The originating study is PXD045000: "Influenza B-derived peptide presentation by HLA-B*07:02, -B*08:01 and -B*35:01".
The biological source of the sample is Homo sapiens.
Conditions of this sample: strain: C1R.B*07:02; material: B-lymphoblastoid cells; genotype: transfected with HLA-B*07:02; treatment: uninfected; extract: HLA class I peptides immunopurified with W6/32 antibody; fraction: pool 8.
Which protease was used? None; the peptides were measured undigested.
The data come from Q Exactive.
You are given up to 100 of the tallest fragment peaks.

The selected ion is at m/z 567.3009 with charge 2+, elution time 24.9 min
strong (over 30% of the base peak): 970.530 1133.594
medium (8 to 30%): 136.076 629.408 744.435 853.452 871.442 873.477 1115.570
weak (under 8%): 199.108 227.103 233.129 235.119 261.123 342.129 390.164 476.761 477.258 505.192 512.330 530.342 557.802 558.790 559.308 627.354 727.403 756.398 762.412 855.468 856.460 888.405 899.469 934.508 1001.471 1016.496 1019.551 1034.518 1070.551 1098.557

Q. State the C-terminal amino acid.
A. V, that is, valine.

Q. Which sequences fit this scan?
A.
1. YPEDVRQKV (0.99)

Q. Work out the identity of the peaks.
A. Imm-Y = 136.076, internal PE-CO = 199.108, internal PE = 227.103, a2 = 233.129, b2 = 261.123, internal PED = 342.129, b3 = 390.164, y8-H2O++ = 476.761, y8-NH3++ = 477.258, b4 = 505.192, y4-H2O = 512.330, y4 = 530.342, parent-NH3++ = 558.790, y5 = 629.408, y6-NH3 = 727.403, y6 = 744.435, y7-H2O = 855.468, y7 = 873.477, y8 = 970.530, parent = 1133.594

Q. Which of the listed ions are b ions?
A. b2, b3 and b4.

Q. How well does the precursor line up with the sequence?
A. Against the calculated m/z of 567.3011, the error is -0.4 ppm.

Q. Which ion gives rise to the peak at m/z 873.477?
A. That peak, m/z 873.477, is y7: the last 7 residues (EDVRQKV), charge 1+.

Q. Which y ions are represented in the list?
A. y4, y5, y6, y7 and y8.